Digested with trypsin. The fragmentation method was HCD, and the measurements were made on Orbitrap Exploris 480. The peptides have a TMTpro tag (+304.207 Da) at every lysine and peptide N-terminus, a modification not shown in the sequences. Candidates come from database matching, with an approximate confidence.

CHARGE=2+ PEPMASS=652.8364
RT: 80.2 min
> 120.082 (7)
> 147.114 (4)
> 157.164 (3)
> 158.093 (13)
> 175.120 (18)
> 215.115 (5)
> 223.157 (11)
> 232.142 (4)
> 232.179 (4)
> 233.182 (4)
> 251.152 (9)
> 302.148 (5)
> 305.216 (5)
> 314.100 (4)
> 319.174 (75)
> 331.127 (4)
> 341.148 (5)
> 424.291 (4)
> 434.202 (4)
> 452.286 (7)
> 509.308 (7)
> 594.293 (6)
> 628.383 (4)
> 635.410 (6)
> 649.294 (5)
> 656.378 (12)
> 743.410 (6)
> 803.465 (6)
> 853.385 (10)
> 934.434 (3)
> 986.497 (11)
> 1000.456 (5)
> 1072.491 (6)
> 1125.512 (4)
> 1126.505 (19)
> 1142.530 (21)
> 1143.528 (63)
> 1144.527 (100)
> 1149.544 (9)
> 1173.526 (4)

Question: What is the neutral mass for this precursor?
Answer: By the relation M = (m/z − 1.00728) × 2, M is 1303.658 Da.

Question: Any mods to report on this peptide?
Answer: No modifications to list.

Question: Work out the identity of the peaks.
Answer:
120.082  immonium F
158.093  y(1)-NH3
175.120  y(1)
215.115  y(2)-NH3
232.142  y(2)
302.148  y(3)-NH3
305.216  whole tag
319.174  y(3)
331.127  SQD internal
424.291  a(1)
434.202  y(4)
452.286  b(1)
509.308  b(2)
628.383  a(3)
649.294  y(6)
656.378  b(3)
743.410  b(4)
853.385  y(8)
986.497  b(6)

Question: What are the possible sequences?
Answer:
1. FGFSQDSGR (firm, 99%)

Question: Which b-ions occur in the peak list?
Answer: b1, b2, b3, b4 and b6.

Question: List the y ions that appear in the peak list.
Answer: y1, y2, y3, y4, y6 and y8.

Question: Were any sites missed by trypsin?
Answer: No, none.